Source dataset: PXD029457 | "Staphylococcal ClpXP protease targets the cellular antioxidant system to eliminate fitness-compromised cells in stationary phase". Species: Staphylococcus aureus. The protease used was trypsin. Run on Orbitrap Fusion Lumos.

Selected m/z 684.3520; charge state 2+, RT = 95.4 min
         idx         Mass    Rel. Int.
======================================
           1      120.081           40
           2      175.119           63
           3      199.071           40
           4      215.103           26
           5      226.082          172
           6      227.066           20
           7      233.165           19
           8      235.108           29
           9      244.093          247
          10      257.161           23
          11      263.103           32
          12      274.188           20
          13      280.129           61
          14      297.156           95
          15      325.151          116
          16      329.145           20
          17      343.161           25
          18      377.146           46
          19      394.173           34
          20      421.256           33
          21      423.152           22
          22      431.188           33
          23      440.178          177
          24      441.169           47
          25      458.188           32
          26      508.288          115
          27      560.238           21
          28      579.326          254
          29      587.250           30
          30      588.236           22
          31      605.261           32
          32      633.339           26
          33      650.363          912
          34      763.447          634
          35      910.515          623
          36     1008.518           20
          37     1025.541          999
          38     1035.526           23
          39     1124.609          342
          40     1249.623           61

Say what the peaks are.
175.119 is y1 | 274.188 is y2 | 421.256 is y3 | 508.288 is y4 | 579.326 is y5 | 650.363 is y6 | 763.447 is y7 | 910.515 is y8 | 1025.541 is y9 | 1124.609 is y10 | 244.093 is b2 | 343.161 is b3 | 458.188 is b4 | 605.261 is b5 | 257.161 is y2-NH3 | 633.339 is y6-NH3 | 1008.518 is y9-NH3 | 226.082 is b2-H2O | 227.066 is b2-NH3 | 325.151 is b3-H2O | 440.178 is b4-H2O | 587.250 is b5-H2O | 588.236 is b5-NH3 | 215.103 is internal VD | 235.108 is internal SF | 263.103 is internal DF | 329.145 is internal NVD | 120.081 is immonium F

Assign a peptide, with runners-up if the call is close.
* ENVDFIAASFVR | secure

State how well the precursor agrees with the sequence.
Referenced to the computed m/z of 684.3513, the error is +1.0 ppm.